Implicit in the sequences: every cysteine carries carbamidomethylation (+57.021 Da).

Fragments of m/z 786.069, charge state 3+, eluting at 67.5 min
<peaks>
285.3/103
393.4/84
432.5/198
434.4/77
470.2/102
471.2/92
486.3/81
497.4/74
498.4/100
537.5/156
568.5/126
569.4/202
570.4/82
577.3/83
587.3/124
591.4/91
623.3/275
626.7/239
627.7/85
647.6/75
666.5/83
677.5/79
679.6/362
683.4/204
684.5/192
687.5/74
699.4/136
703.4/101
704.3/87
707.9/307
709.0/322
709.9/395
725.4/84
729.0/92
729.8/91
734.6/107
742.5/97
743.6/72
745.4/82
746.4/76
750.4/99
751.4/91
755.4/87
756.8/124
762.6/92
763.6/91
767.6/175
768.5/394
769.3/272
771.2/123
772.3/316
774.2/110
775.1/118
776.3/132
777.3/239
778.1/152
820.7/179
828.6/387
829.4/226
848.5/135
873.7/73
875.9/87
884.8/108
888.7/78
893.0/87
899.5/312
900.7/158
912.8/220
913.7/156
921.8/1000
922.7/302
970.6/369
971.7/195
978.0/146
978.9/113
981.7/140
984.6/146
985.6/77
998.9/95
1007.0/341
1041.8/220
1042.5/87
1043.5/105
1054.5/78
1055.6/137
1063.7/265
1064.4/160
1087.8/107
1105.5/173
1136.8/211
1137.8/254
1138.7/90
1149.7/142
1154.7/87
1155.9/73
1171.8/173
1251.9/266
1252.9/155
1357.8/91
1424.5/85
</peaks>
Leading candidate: TENGLGEIKYPLAADTNHAVSR (high)
Molecular formula: C101H162N30O35
Calculated monoisotopic mass: 2355.1819 Da
Matched intensity: 39%
Cleavages seen: 16 of 21
Source protein: Alkyl hydroperoxide reductase subunit AhpC (HNR31_000931, A0A7W0BX40)
Protein's organism: Thermaerobacillus caldiproteolyticus
Measured neutral mass: 2355.185 Da
Stretches of unproven order: T1-E2, D15-N17, V20-R22
Peak assignments:
432.5 y4
497.4 b5-H2O
569.4 y5
570.4 y5 iso1
626.7 y12++
683.4 y6 or b7-H2O
707.9 y13++
709.9 y20+++
772.3 y14++
828.6 y15++
893.0 y16++
899.5 y8
900.7 y8 iso1
921.8 y17++
970.6 y9
971.7 y9 iso1
978.0 y18++
998.9 b19++
1007.0 y19++
1041.8 y10
1063.7 y20++
1105.5 b10
1154.7 y11
1155.9 y11 iso1
1251.9 y12
1252.9 y12 iso1

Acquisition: Biological source: Thermaerobacillus caldiproteolyticus. Secreted proteases of a thermophilic deep-sea hydrothermal vent bacterium were surveyed to understand its role in organic nitrogen degradation. The strain was grown in casein medium and the culture supernatant proteome was analysed in a single run. Sample conditions: strain: 1A02591; material: culture supernatant (secretome); medium: casein medium (0.3% casein, 0.2% yeast extract, artificial seawater, pH 7.5); time: 12 h growth at 55°C; extract: TCA/acetone precipitated proteins, trypsin digest; genome: JAEILW000000000. Enzymatic digestion was performed using trypsin. The measurements used LTQ Orbitrap Elite as the mass spectrometer and CID for fragmentation. Fragment m/z values are accurate only to about 0.5.